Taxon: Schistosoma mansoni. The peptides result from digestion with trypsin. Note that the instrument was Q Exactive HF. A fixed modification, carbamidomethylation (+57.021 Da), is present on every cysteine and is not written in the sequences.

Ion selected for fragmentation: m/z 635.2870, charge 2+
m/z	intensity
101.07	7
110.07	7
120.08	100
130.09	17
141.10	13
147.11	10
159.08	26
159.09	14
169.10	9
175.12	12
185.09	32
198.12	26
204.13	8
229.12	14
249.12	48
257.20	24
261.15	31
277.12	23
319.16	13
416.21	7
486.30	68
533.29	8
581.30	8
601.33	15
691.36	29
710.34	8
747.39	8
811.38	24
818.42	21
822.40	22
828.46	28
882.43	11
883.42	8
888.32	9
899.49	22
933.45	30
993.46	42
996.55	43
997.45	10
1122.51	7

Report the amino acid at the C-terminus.
K (lysine).

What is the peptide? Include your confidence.
FEGNMGTTLGDK
Confidence: strong
Alternative assignments: n/a

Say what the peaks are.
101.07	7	none
110.07	7	none
120.08	100	imm. F
130.09	17	y1-17
141.10	13	none
147.11	10	y1
159.08	26	none
159.09	14	none
169.10	9	none
175.12	12	none
185.09	32	none
198.12	26	none
204.13	8	none
229.12	14	none
249.12	48	a2
257.20	24	none
261.15	31	none
277.12	23	b2
319.16	13	y3
416.21	7	none
486.30	68	none
533.29	8	y5
581.30	8	none
601.33	15	none
691.36	29	y7
710.34	8	none
747.39	8	none
811.38	24	none
818.42	21	none
822.40	22	y8
828.46	28	none
882.43	11	none
883.42	8	none
888.32	9	none
899.49	22	none
933.45	30	none
993.46	42	y10
996.55	43	none
997.45	10	none
1122.51	7	y11
Probable second peptide in the scan: TTAPANIDPTIR (2+, m/z 635.34): y1 175.12, y4 486.30, y5 601.33, y7 828.46, y8 899.49, y9 996.55